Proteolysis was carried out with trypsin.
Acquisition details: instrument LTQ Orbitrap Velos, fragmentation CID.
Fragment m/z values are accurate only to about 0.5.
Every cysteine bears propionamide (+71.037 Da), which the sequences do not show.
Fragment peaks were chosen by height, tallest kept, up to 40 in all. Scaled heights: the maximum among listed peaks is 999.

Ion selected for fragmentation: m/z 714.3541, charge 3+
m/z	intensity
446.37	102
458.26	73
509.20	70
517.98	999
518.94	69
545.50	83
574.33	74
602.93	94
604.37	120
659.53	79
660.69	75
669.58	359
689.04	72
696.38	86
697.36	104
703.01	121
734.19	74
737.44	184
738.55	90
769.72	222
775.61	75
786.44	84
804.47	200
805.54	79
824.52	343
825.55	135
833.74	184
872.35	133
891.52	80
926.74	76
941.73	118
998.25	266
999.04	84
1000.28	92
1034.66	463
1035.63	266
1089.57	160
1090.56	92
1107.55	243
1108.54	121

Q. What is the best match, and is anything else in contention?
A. AAFSVQAESSEPLSYQWLK 99%

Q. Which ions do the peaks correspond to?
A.
ion	m/z
y8^2+	517.98
y8	1034.66
y11^2+	669.58
y6	824.52
b18^2+	998.25
b11	1107.55
y13^2+	769.72
b8	804.47
y14^2+	833.74
y5	737.44
b11-H2O	1089.57
y6 iso1	825.55
b14^2+	703.01
b11 iso1	1108.54
b6	604.37
b17^2+	941.73
y3	446.37
b12^2+	602.93
b11-H2O iso1	1090.56
y17^2+	1000.28
y5 iso1	738.55
b8-H2O	786.44
b11-H2O^2+	545.50
b9	891.52
b8 iso1	805.54
b13^2+	659.53
y16^2+	926.74
b15-H2O^2+	775.61
y4	574.33
y12^2+	734.19
b5-H2O	458.26

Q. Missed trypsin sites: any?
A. Missed cleavages: none.

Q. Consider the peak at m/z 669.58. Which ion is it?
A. The m/z 669.58 peak is y11^2+, meaning the last 11 residues (SSEPLSYQWLK), charge 2+.

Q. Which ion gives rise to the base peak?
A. What appears at m/z 517.98 is y8^2+, namely the last 8 residues (PLSYQWLK), charge 2+.